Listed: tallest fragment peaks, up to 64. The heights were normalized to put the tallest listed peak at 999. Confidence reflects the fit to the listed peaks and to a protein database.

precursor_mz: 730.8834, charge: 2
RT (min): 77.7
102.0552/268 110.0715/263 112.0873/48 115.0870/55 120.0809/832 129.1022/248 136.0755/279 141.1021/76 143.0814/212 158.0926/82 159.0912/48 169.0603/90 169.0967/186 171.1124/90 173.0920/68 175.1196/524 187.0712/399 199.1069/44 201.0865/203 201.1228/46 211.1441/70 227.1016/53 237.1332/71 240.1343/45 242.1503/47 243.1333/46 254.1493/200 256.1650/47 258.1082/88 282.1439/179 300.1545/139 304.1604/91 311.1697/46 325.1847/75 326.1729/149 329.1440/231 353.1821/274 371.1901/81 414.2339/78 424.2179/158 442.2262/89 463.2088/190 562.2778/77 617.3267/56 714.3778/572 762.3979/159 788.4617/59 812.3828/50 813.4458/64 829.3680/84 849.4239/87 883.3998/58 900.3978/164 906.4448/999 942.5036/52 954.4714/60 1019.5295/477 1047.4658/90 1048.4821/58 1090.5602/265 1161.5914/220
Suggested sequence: EGIAAIGSSLVAGC[Carbamidomethyl]R
Estimated probability: 99%
Molecular formula: C60H105N19O21S; Monoisotopic mass: 1459.7453 Da; Share of listed intensity explained: 53%; Backbone bonds with an ion: 10 of 14; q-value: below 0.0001; Precursor neutral mass: 1459.752 Da
Ion assignments:
a1 102.0552
immonium R-NH3 112.0873
int. AA-CO 115.0870
int. AA 143.0814
y1-NH3 158.0926
b2-H2O 169.0603
int. GI 171.1124
y1 175.1196
b2 187.0712
int. SL 201.1228
int. GIA 242.1503
int. IAA 256.1650
b3-H2O 282.1439
b3 300.1545
b4-H2O 353.1821
b4 371.1901
a5 414.2339
b5-H2O 424.2179
b5 442.2262
y4 463.2088
y5 562.2778
y7 762.3979
y8 849.4239
y9 906.4448
y10 1019.5295
y11 1090.5602
y12 1161.5914
Probable co-eluting peptide: ELAREDDAFAEEVPALEER (3+, m/z 730.35): b2 243.1333, y2 304.1604, y5 617.3267, y6 714.3778, y7 813.4458, b7 829.3680

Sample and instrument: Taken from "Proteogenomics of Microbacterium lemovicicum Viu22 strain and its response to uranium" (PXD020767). Sample source (organism): Microbacterium sp. LEw-1055. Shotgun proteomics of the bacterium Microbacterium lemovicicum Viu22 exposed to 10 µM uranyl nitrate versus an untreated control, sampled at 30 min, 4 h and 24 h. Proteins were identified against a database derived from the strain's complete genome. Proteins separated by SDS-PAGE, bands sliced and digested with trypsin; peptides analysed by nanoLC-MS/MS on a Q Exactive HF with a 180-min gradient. Recorded for this sample: strain: Viu22. Digestion: trypsin. Tandem mass spectra were obtained on Q Exactive HF.